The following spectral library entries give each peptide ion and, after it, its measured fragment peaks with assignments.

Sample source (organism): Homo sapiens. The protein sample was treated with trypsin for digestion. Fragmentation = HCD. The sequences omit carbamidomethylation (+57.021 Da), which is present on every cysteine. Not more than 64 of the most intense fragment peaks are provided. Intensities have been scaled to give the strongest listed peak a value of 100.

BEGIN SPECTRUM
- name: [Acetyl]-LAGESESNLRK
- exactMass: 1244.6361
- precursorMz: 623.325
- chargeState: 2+
| M/Z | Relative | Annotation |
| :--- | :--- | :--- |
| 102.055 | 5 | immonium E |
| 128.107 | 73 | a1 |
| 129.102 | 7 | y1-H2O |
| 130.086 | 3 | y1-NH3 |
| 147.112 | 7 | y1 |
| 153.139 | 8 |  |
| 157.133 | 5 |  |
| 171.149 | 5 |  |
| 173.055 | 5 |  |
| 175.119 | 3 |  |
| 181.133 | 9 |  |
| 185.128 | 4 |  |
| 187.071 | 11 | int. GE |
| 199.144 | 40 | a2 |
| 209.128 | 22 | b2-H2O |
| 227.139 | 26 | b2 |
| 232.092 | 3 |  |
| 242.076 | 4 |  |
| 242.149 | 3 |  |
| 258.108 | 7 | int. AGE |
| 284.160 | 18 | b3 |
| 343.127 | 3 |  |
| 385.210 | 4 | a4 |
| 413.203 | 12 | b4 |
| 416.302 | 3 | y3 |
| 417.232 | 4 | y7++ |
| 460.237 | 7 |  |
| 460.745 | 3 |  |
| 510.257 | 15 | y9++ |
| 519.284 | 3 |  |
| 531.270 | 4 |  |
| 545.775 | 10 | y10++ |
| 557.786 | 3 |  |
| 565.252 | 3 |  |
| 566.779 | 9 |  |
| 572.793 | 4 |  |
| 581.329 | 6 |  |
| 605.323 | 4 |  |
| 613.331 | 6 |  |
| 614.324 | 25 | parent-H2O++ |
| 617.374 | 16 | y5 |
| 682.353 | 5 |  |
| 746.411 | 10 | y6 |
| 783.390 | 8 |  |
| 784.407 | 4 |  |
| 811.269 | 6 |  |
| 833.446 | 37 | y7 |
| 875.289 | 12 |  |
| 884.438 | 9 |  |
| 885.462 | 4 |  |
| 891.447 | 3 |  |
| 919.496 | 3 |  |
| 920.495 | 5 |  |
| 924.392 | 3 |  |
| 928.427 | 5 |  |
| 962.486 | 10 | y8 |
| 985.508 | 5 |  |
| 988.382 | 4 |  |
| 1001.511 | 6 | y9-H2O |
| 1019.336 | 6 |  |
| 1019.509 | 100 | y9 |
| 1061.554 | 4 |  |
| 1090.354 | 4 |  |
| 1090.544 | 41 | y10 |
END SPECTRUM
Estimated probability: 99%